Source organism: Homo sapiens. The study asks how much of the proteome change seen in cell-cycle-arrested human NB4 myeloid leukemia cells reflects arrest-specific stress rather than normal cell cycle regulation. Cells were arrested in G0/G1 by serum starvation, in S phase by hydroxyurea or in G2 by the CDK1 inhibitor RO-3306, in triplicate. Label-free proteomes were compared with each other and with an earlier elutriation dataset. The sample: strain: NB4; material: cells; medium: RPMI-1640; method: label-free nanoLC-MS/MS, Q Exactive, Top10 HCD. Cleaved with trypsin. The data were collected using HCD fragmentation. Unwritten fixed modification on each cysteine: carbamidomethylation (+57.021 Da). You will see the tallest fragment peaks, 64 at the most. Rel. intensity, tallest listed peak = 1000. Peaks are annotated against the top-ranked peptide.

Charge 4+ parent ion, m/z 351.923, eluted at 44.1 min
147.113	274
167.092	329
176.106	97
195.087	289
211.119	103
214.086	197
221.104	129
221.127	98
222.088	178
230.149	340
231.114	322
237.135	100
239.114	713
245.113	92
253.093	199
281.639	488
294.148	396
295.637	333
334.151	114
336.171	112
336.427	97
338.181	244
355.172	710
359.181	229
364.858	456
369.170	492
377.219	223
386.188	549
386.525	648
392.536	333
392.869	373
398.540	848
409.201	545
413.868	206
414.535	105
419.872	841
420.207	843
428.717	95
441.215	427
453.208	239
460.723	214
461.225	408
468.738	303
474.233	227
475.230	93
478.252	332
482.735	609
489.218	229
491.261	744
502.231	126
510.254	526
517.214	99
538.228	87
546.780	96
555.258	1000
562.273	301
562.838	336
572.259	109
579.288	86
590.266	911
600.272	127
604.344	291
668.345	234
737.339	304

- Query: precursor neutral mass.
  1403.663 Da; that is (m/z − 1.00728) times 4.

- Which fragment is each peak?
    147.113 y1
  221.127 a2
  230.149 y2-CH4SO
  231.114 b2-H2O
  294.148 y2
  338.181 internal THV
  369.170 b6++
  377.219 y3-CH4SO
  386.188 b3
  419.872 y10+++
  420.207 y10+++ iso1
  428.717 y7-CH4SO++
  441.215 y3
  453.208 internal THVD
  460.723 y7++
  478.252 y8-CH4SO++
  482.735 b8++
  489.218 internal HVDH
  491.261 y4-CH4SO
  510.254 y8++
  538.228 y4-NH3
  555.258 y4
  600.272 b5
  604.344 y5-CH4SO
  668.345 y5
  737.339 b6

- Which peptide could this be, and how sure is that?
    FTHVDHINFM(ox)K - 99%

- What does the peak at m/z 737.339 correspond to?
  For m/z 737.339, the assignment is b6: the first 6 residues (FTHVDH), charge 1+.

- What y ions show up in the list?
  y1, y2, y3, y4, y5, y7, y8 and y10.

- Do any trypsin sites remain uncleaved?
  None were missed.